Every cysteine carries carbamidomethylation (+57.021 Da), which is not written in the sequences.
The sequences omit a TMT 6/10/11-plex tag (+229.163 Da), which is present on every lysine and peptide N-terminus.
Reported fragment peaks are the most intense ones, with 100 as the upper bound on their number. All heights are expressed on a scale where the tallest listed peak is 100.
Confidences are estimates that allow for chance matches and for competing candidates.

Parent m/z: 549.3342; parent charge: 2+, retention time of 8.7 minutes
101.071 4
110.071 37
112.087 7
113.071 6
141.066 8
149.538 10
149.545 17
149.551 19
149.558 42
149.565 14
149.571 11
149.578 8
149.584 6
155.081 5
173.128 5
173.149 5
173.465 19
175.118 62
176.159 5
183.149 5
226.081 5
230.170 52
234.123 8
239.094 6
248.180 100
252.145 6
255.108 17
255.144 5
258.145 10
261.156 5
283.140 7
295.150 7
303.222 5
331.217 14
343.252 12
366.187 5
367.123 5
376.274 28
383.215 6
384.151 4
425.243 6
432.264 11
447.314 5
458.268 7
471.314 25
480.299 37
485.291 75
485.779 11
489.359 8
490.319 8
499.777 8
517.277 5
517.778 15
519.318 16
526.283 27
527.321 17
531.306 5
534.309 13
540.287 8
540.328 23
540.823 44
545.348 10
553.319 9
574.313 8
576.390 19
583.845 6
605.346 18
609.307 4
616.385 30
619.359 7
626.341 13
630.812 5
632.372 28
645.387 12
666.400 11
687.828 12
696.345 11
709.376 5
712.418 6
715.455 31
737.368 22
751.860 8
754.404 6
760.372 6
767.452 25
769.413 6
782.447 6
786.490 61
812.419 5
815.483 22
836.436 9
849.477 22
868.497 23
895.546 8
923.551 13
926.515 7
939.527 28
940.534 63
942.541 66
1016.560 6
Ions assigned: 175.118 (y1+) | 383.215 (y3+) | 553.319 (y5+) | 666.400 (y6+) | 767.452 (y7+) | 331.217 (b1+) | 432.264 (b2+) | 545.348 (b3+) | 616.385 (b4+) | 715.455 (b5+) | 786.490 (b6+) | 923.551 (b7+) | 295.150 (y2-NH3+) | 366.187 (y3-NH3+) | 303.222 (a1+) | 540.328 (prec-H2O++) | 540.823 (prec-NH3++) | 110.071 (immonium H) | 112.087 (immonium R-NH3) | 230.170 (cleaved tag)
Match: TTIAVAHR
Probability: 99%
PTMs: only the fixed ones | Explained intensity: 28% | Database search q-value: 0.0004 | Source protein: Mating factor A secretion protein STE6-like protein (CTHT_0025690, G0S617) | Protein positions: 1298-1305 | Taxon: Chaetomium thermophilum | Order not fixed by the main ion series: none

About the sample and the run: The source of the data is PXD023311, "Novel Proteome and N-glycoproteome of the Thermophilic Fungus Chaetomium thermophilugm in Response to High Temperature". Sample from Thermochaetoides thermophila. Recorded for this sample: strain: CGMCC 3.17990; material: mycelium; medium: CCM medium; time: 3 days growth; temperature: 30, 50 and 55 °C mixed in one TMT set; fraction: 2. Digestion protease: trypsin. Instrument and fragmentation method: Q Exactive Plus, HCD.